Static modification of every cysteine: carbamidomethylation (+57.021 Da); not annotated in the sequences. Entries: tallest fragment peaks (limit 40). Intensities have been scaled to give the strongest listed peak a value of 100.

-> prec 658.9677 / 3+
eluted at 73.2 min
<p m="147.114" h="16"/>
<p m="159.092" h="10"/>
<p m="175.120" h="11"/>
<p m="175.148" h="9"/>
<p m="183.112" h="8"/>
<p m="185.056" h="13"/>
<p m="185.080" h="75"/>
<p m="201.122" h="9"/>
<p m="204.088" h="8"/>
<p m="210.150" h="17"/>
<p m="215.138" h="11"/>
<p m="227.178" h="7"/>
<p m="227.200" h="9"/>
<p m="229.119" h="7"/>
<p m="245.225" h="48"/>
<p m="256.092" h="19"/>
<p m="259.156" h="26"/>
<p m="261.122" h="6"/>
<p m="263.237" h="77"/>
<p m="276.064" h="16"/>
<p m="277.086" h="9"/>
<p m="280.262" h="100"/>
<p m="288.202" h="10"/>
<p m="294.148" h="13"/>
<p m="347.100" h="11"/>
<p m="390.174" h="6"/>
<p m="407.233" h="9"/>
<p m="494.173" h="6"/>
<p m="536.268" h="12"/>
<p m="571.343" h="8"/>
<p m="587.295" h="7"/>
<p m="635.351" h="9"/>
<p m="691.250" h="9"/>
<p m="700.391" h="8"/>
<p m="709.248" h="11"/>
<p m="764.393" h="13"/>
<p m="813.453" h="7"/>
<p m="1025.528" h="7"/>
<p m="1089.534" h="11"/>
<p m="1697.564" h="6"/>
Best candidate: DCAFNTLM[Oxidation]ELEVELM[Oxidation]K
Conf.: very high
Molecular formula: C83H135N19O30S3 | Theoretical neutral mass: 1973.8784 Da | Precursor error: +1.4 ppm | Matched intensity: 21% | Bond coverage: 10 of 15 | Organism: Homo sapiens
What each peak is:
* 147.114 = y1
* 294.148 = y2
* 407.233 = y3
* 536.268 = y4
* 635.351 = y5
* 764.393 = y6
* 276.064 = b2
* 347.100 = b3
* 494.173 = b4
* 709.248 = b6
* 571.343 = y5-64
* 700.391 = y6-64
* 691.250 = b6-18

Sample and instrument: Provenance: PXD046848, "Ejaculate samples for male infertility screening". Biological source: Homo sapiens. The sample: material: spermatozoa; clinical group: healthy normozoospermic fertile. The protein sample was treated with trypsin for digestion. Analysis was carried out on Q Exactive HF.